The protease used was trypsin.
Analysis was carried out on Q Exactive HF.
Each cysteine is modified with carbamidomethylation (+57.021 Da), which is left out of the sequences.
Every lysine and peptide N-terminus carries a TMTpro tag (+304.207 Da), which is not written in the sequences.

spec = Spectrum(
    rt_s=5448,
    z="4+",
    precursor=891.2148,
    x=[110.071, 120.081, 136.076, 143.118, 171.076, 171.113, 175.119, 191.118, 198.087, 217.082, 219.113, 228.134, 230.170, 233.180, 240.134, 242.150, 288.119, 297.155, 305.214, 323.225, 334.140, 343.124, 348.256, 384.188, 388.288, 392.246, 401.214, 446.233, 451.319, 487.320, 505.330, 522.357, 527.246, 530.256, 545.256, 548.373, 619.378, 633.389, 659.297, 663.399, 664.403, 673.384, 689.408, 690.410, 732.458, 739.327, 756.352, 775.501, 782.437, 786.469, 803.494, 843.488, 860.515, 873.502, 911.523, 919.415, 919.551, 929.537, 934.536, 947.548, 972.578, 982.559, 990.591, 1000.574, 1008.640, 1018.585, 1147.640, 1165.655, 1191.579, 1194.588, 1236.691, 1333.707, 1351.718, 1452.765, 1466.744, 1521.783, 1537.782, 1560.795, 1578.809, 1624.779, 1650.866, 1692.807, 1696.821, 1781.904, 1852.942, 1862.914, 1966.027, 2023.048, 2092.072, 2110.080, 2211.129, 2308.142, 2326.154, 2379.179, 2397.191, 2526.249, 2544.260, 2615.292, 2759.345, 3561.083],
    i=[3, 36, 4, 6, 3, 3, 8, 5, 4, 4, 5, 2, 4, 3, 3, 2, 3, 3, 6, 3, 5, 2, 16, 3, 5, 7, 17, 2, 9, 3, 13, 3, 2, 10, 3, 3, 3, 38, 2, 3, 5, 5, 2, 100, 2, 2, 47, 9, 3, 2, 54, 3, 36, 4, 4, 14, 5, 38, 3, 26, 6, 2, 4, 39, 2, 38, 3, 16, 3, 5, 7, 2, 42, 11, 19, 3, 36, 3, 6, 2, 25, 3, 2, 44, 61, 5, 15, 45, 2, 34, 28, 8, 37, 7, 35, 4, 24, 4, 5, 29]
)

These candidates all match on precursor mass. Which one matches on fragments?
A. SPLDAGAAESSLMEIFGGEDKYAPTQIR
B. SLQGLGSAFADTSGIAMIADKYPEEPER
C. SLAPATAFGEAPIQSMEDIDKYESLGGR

Candidate B, SLQGLGSAFADTSGIAMIADKYPEEPER.

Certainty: 99%
Matched peaks: 120.08 -> immonium F; 136.08 -> immonium Y; 143.12 -> int. GL-CO; 171.11 -> int. GL; 175.12 -> y1; 191.12 -> int. AF-CO; 217.08 -> int. DT; 219.11 -> int. AF; 228.13 -> int. GLG; 242.15 -> int. LQ; 288.12 -> int. ADT; 305.21 -> whole tag; 334.14 -> int. FAD; 384.19 -> y3-NH3; 392.25 -> b1; 401.21 -> y3; 487.32 -> b2-H2O; 505.33 -> b2; 530.26 -> y4; 619.38 -> int. ADK; 633.39 -> b3; 659.30 -> y5; 673.38 -> b4-NH3; 690.41 -> b4; 732.46 -> int. IADK; 739.33 -> y6-NH3; 756.35 -> y6; 775.50 -> a5; 782.44 -> int. ADKY; 786.47 -> b5-NH3; 803.49 -> b5; 843.49 -> b6-NH3; 860.52 -> b6; 919.42 -> y7; 919.55 -> a7; 929.54 -> b7-H2O; 947.55 -> b7; 990.59 -> a8; 1000.57 -> b8-H2O; 1018.59 -> b8; 1147.64 -> b9-H2O; 1165.66 -> b9; 1236.69 -> b10; 1333.71 -> b11-H2O; 1351.72 -> b11; 1452.77 -> b12; 1466.74 -> y9; 1521.78 -> b13-H2O; 1537.78 -> y10; 1578.81 -> b14-H2O; 1650.87 -> y11; 1781.90 -> y12; 1852.94 -> y13; 1966.03 -> y14; 2023.05 -> y15; 2092.07 -> y16-H2O; 2110.08 -> y16; 2211.13 -> b20; 2308.14 -> y18-H2O; 2326.15 -> y18; 2379.18 -> y19-H2O; 2397.19 -> y19; 2526.25 -> y20-H2O; 2544.26 -> y20; 2615.29 -> y21; 2759.35 -> y23